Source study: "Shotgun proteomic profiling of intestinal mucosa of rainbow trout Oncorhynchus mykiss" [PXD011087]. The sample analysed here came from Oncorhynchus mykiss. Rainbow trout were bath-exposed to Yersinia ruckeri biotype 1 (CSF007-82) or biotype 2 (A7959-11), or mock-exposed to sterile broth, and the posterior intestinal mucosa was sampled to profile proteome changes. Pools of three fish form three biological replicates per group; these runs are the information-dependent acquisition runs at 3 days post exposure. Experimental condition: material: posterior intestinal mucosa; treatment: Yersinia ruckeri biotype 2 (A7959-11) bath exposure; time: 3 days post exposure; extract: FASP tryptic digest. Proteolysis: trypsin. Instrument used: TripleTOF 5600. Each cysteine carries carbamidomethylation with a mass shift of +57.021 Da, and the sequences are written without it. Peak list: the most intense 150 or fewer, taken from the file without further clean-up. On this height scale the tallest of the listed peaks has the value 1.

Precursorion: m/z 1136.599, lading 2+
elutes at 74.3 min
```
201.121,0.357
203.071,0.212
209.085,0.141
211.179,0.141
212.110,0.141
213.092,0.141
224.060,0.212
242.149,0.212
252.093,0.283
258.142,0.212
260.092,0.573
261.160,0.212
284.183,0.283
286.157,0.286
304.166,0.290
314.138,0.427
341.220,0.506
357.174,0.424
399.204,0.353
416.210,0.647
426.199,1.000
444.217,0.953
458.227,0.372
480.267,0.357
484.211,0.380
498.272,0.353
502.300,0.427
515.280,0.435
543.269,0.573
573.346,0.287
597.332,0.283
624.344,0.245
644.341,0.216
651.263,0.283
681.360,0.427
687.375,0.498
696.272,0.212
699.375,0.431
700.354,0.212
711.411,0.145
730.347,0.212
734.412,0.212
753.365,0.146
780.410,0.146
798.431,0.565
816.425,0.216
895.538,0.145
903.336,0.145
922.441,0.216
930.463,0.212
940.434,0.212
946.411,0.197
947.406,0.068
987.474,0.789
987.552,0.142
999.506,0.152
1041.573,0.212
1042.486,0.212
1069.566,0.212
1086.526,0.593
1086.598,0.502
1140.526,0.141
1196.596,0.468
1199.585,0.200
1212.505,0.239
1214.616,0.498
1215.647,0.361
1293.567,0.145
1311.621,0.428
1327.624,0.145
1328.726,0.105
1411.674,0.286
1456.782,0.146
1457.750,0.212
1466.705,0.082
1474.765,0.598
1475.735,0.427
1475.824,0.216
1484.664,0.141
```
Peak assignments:
- 502.30: y4
- 573.35: y5
- 687.38: y6
- 816.43: y7
- 930.46: y8
- 987.47: y9
- 1214.62: y11
- 1474.77: y13
- 203.07: b2
- 260.09: b3
- 444.22: b5
- 543.27: b6
- 699.38: b8
- 798.43: b9
- 1456.78: b15
- 258.14: y2-NH3
- 1196.60: y11-H2O
- 1457.75: y13-NH3
- 426.20: b5-H2O
- 624.34: b7-H2O
- 681.36: b8-H2O
- 780.41: b9-H2O
- 515.28: a6
- 242.15: int GLA
- 304.17: int GVF
- 341.22: int LQV
Top candidate: SDGLAVVGVFLQVGNENANLQK
Est. probability: 0.99
PTMs: none
Formula: C99H162N28O33
Calculated monoisotopic mass: 2271.1859 Da
Intensity explained: 45%
Cleavages seen: 13 of 21
Order taken from the database: S1-D2, L4-A5, V7-G8, F10-L11, Q12-V13, N19-K22